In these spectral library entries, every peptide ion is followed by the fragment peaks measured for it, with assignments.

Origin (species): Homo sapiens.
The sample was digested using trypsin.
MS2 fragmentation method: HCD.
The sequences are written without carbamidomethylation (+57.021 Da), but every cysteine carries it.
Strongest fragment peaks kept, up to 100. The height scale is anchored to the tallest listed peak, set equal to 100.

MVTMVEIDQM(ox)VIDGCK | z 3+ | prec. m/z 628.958
101.071 = 13 immonium Q
102.055 = 10 immonium E
104.053 = 23 immonium M
110.071 = 11
120.081 = 74
129.102 = 30 y1-H2O+
130.086 = 11 y1-NH3+
133.043 = 6 immonium C(cam)
133.061 = 10
136.076 = 41
137.104 = 5
137.116 = 8
143.118 = 6
147.113 = 27 y1+
155.128 = 7
157.097 = 13
158.100 = 25
171.113 = 5
173.128 = 8
174.055 = 5
175.119 = 5
183.113 = 5
183.149 = 5
185.055 = 7
185.128 = 7
185.165 = 14
187.144 = 5
197.129 = 7
199.071 = 4
199.180 = 12
201.124 = 16
203.121 = 100 a2+
205.100 = 20
205.118 = 5
212.103 = 5
213.161 = 8
215.139 = 12
219.115 = 6
227.176 = 5
228.135 = 10
229.118 = 29
231.116 = 47 b2+
233.095 = 27
233.164 = 31
235.108 = 7
242.150 = 6
243.133 = 7
244.092 = 12
258.181 = 10
259.075 = 5
261.159 = 31
263.103 = 7
298.210 = 14
301.187 = 8
307.144 = 6 y2+
313.114 = 7
314.153 = 16 b3-H2O+
332.163 = 35 b3+
357.178 = 6 internal IDQ
360.159 = 7 internal MVE
364.165 = 35 y3+
391.127 = 7 internal DQM(ox)
445.192 = 7 b4-H2O+
461.208 = 10 internal TMVE
463.204 = 9 b4+
474.714 = 9 y8-H2O++
479.191 = 41 y4+
527.280 = 11
534.274 = 5 a5+
540.349 = 5
562.269 = 10 b5+
585.277 = 5 y15+++
592.275 = 48 y5+
607.324 = 6
652.871 = 8
653.359 = 6
656.322 = 13
665.396 = 5
691.341 = 38 y6+
707.334 = 8
716.358 = 7
734.414 = 4
743.378 = 5
762.916 = 22
769.406 = 14
773.495 = 5
774.383 = 6 y7-CH4SO+
798.439 = 7
826.946 = 12
827.438 = 15
838.378 = 14 y7+
856.461 = 5
883.449 = 22
885.442 = 8
949.400 = 7
996.536 = 14
1017.474 = 9
1081.463 = 14 y9+
1194.548 = 8 y10+
1195.530 = 5
ID confidence: 99%